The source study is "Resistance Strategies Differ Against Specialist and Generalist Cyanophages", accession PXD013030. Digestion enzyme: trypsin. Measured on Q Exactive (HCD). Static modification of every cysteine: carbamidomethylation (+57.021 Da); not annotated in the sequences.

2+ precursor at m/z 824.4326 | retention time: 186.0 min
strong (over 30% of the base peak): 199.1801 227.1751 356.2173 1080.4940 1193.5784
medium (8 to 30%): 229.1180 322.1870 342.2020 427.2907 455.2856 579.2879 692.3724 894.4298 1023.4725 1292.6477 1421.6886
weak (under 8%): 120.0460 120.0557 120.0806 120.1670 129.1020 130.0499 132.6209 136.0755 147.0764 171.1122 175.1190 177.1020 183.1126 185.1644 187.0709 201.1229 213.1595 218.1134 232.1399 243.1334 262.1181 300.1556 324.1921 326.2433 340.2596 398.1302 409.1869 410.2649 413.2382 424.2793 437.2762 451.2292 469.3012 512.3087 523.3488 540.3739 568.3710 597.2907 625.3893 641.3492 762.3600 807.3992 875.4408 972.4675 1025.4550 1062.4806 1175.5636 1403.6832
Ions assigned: 175.1190 = y1 | 322.1870 = y2 | 451.2292 = y3 | 579.2879 = y4 | 692.3724 = y5 | 807.3992 = y6 | 894.4298 = y7 | 1023.4725 = y8 | 1080.4940 = y9 | 1193.5784 = y10 | 597.2907 = y10 2+ | 1292.6477 = y11 | 1421.6886 = y12 | 227.1751 = b2 | 356.2173 = b3 | 455.2856 = b4 | 568.3710 = b5 | 625.3893 = b6 | 1062.4806 = y9-H2O | 1175.5636 = y10-H2O | 1403.6832 = y12-H2O | 437.2762 = b4-H2O | 199.1801 = a2 | 427.2907 = a4 | 540.3739 = a5 | 171.1122 = LG internal | 185.1644 = VL-CO internal | 187.0709 = GE internal | 201.1229 = EV-CO internal | 213.1595 = VL internal | 229.1180 = EV internal | 243.1334 = LE internal | 300.1556 = LGE internal | 324.1921 = LEV-H2O internal | 342.2020 = LEV internal | 120.0806 = immonium F
Match: LLEVLGESDIQEFR - 99%
Mods: none
Molecular formula: C73H118N18O25
Monoisotopic mass: 1646.8516 Da
Error: -0.5 ppm
Share of listed intensity explained: 86%
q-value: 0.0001
Precursor neutral mass: 1646.851 Da